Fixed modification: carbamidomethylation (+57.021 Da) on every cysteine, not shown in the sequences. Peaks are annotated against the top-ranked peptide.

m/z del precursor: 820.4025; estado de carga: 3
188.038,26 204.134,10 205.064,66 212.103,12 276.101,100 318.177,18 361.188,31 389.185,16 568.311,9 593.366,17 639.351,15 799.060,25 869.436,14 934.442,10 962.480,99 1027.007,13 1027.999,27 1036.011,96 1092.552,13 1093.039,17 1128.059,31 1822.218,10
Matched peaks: {"204.134": "y2", "205.064": "b2", "212.103": "b3-64", "276.101": "b3", "318.177": "y3", "361.188": "a4", "389.185": "b4", "568.311": "y5", "639.351": "y6", "869.436": "y16^2", "962.480": "y18^2", "1027.007": "y19-18^2", "1036.011": "y19^2", "1092.552": "y20^2", "1128.059": "y21^2"}
Rank 1: GM[+15.9949]ALFGEGKAEFTGRHDAHLNGK
Confidence: 0.90
Other contenders: nothing close
Theoretical neutral mass: 2458.1812 Da | Explained intensity: 80% | Backbone bonds with an ion: 9 of 22 | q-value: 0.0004 | Protein: Apolipoprotein B-100 (APOB, P04114) | Precursor neutral mass: 2458.186 Da

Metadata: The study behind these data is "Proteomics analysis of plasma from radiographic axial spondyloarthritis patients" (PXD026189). Derived from Homo sapiens. Sample details: material: depleted plasma; time: baseline; treatment: none (pre-treatment); clinical group: axial spondyloarthritis, responder. Proteolytic enzyme: trypsin. Instrument used: Q Exactive HF.